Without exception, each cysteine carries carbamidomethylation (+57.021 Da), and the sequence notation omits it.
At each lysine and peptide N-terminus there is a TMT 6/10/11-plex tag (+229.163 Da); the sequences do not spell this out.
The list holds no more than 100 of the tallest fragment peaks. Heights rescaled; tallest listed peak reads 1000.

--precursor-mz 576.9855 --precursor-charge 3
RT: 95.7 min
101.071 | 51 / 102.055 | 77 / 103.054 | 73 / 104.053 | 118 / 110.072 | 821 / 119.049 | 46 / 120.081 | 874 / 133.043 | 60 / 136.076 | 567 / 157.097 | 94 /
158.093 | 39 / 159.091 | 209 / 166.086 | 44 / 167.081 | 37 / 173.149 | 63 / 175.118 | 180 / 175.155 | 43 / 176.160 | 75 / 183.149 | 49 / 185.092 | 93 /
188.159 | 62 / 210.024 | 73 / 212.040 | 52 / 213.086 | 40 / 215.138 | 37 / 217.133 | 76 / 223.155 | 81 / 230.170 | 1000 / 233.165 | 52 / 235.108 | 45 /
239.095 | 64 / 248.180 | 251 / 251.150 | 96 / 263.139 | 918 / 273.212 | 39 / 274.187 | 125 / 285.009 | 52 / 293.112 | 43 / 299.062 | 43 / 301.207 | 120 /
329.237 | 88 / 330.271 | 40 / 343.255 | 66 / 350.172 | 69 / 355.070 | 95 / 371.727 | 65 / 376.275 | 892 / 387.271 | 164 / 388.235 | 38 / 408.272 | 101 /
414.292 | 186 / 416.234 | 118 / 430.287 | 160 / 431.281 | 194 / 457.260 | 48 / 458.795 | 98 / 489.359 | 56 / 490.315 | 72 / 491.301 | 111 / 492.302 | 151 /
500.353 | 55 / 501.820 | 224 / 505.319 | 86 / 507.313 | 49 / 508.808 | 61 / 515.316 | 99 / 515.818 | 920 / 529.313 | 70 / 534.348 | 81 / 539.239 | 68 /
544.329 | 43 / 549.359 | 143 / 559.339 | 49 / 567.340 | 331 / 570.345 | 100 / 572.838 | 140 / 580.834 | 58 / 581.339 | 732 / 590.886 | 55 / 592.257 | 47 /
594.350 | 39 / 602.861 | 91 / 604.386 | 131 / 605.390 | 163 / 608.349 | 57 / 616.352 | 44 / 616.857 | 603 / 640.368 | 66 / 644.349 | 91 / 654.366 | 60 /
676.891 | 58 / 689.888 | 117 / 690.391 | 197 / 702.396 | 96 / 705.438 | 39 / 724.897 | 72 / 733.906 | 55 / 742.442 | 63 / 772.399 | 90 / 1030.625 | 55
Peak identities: [(230.170, "cleaved tag"), (515.818, "b5 2+"), (263.139, "y2"), (120.081, "imm(F)"), (581.339, "b6 2+"), (616.857, "b7 2+"), (690.391, "b8 2+"), (104.053, "imm(M)"), (408.272, "b3 2+"), (458.795, "b4 2+"), (102.055, "imm(E)"), (724.897, "b9-H2O 2+"), (350.172, "y3"), (608.349, "b7-NH3 2+"), (733.906, "b9 2+"), (1030.625, "b5"), (166.086, "y1")]
Candidate peptides: {"KVETNMAFSPF": "99%"}
Modified residues: only the fixed ones | Chemical formula: C74[13C]8H127N15[15N]2O21S | Monoisotopic mass: 1727.9322 Da | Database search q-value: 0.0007 | From protein: Serpin family G member 1 (SERPING1, A0A8P0NZC4) | Taxon: Canis lupus | Precursor neutral mass: 1727.935 Da | Specificity: one end was not made by the enzyme

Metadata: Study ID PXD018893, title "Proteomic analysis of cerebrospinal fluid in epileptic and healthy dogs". Organism of origin: Canis lupus familiaris. Recorded for this sample: material: cerebrospinal fluid. Digestion protease: trypsin. For these measurements the instrument was Q Exactive Plus.